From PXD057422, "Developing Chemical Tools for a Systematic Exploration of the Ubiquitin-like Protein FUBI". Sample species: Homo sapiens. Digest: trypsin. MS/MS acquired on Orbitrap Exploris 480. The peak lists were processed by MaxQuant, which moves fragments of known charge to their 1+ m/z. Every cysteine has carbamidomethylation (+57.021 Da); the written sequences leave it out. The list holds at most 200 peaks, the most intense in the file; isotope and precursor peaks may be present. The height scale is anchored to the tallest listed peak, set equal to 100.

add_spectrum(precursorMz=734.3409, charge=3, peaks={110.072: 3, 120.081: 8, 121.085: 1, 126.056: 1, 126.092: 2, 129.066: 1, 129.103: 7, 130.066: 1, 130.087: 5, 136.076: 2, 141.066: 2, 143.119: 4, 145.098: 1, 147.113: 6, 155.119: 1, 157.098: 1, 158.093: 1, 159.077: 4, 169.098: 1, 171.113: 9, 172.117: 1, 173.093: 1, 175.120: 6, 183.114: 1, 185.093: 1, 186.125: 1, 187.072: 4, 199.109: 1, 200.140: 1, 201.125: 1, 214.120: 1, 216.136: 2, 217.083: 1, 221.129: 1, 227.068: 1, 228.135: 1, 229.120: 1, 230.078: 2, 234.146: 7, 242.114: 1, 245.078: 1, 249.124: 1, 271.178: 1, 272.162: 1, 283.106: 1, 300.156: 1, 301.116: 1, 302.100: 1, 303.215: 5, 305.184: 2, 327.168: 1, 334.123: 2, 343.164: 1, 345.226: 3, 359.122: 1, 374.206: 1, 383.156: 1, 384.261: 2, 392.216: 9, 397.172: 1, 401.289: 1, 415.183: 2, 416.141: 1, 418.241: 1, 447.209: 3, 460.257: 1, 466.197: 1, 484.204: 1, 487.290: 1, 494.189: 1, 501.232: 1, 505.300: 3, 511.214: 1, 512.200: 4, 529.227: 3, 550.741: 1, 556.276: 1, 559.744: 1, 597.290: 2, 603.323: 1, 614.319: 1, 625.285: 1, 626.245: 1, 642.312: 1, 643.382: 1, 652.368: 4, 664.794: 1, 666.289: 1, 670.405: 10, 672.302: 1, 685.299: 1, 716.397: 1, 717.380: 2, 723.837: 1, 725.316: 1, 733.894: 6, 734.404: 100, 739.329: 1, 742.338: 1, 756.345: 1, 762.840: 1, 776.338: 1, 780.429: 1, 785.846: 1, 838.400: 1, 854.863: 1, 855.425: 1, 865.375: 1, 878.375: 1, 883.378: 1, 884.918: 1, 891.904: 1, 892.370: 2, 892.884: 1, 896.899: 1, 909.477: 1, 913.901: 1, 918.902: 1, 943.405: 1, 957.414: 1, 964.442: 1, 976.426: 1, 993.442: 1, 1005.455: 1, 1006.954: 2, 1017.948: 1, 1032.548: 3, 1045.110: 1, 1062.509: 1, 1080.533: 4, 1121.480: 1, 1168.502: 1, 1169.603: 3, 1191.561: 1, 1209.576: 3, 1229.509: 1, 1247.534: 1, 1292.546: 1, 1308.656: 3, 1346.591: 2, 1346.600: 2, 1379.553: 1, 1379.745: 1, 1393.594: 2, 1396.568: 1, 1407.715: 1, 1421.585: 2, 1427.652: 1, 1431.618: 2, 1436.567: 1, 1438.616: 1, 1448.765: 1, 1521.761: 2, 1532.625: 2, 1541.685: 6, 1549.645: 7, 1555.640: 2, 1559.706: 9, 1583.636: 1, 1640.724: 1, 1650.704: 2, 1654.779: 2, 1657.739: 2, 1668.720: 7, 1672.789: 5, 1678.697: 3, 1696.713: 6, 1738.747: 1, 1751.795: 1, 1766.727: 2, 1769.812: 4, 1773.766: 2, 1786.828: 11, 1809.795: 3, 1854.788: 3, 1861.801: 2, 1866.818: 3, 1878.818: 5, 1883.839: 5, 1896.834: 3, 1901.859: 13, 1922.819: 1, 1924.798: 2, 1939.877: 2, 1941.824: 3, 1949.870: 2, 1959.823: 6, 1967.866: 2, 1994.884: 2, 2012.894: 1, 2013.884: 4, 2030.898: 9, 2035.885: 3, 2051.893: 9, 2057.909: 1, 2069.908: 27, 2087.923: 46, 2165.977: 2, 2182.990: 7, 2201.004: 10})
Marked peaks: 147.113 (y1 +K) | 234.146 (y2 +S) | 305.184 (y3 +A) | 392.216 (y4 +S) | 505.300 (y5 +I) | 652.368 (y6 +F) | 780.429 (y7 +Q) | 909.477 (y8 +E) | 1080.533 (y10 +GN) | 1247.534 (y11 +E[+37.9559]) | 1346.600 (y12 +V) | 1559.706 (y14 +NV) | 1672.789 (y15 +I) | 1786.828 (y16 +N) | 1901.859 (y17 +D) | 2030.898 (y18 +E) | 2087.923 (y19 +G) | 171.113 (b2 +LG) | 300.156 (b3 +E) | 415.183 (b4 +D) | 529.227 (b5 +N) | 642.312 (b6 +I) | 756.345 (b7 +N) | 855.425 (b8 +V) | 1121.480 (b10 +VE[+37.9559]) | 1292.546 (b12 +GN) | 1421.585 (b13 +E) | 1549.645 (b14 +Q) | 1696.713 (b15 +F) | 1809.795 (b16 +I) | 1896.834 (b17 +S) | 1967.866 (b18 +A) | 129.103 (y1-H2O) | 130.087 (y1-NH3) | 216.136 (y2-H2O) | 374.206 (y4-H2O) | 487.290 (y5-H2O) | 1062.509 (y10-H2O) | 1229.509 (y11-H2O) | 664.794 (y12-H2O++) | 1427.652 (y13-H2O) | 1541.685 (y14-H2O) | 1654.779 (y15-H2O) | 1769.812 (y16-NH3) | 884.918 (y16-H2O++) | 1883.839 (y17-H2O) | 2012.894 (y18-H2O) | 2013.884 (y18-NH3) | 1006.954 (y18-H2O++) | 2069.908 (y19-H2O) | 397.172 (b4-H2O) | 511.214 (b5-H2O) | 512.200 (b5-NH3) | 625.285 (b6-NH3) | 739.329 (b7-NH3) | 838.400 (b8-NH3) | 1532.625 (b14-NH3) | 1678.697 (b15-H2O) | 1878.818 (b17-H2O) | 1949.870 (b18-H2O) | 143.119 (a2) | 272.162 (a3) | 501.232 (a5) | 614.319 (a6) | 1393.594 (a13) | 1668.720 (a15) | 1939.877 (a18) | 2201.004 (parent) | 141.066 (int(SA-H2O)) | 159.077 (int(SA)) | 183.114 (int(IS-H2O)) | 186.125 (int(NV-CO)) | 187.072 (int(GE)) | 200.140 (int(NI-CO)) | 201.125 (int(IS)) | 214.120 (int(NV)) | 217.083 (int(ED-CO)) | 227.068 (int(ED-H2O)) | 228.135 (int(NI)) | 230.078 (int(DN)) | 245.078 (int(ED)) | 283.106 (int(GNE-H2O)) | 301.116 (int(GNE)) | 302.100 (int(GED)) | 343.164 (int(DNI)) | 359.122 (int(EDN)) | 416.141 (int(GEDN)) | 120.081 (imm(F)) | 121.085 (imm(F) iso1) | 172.117 (b2 iso1)
Top hit: LGEDNINVVEGNEQFISASK and a potassium ion in place of a proton (+37.956 Da), position not fixed by the fragments, 90%
Source protein: Serine protease 1 (PRSS1, P00760)
Position in protein: 73-92
Protein's organism: Bos taurus
Neutral mass: 2200.001 Da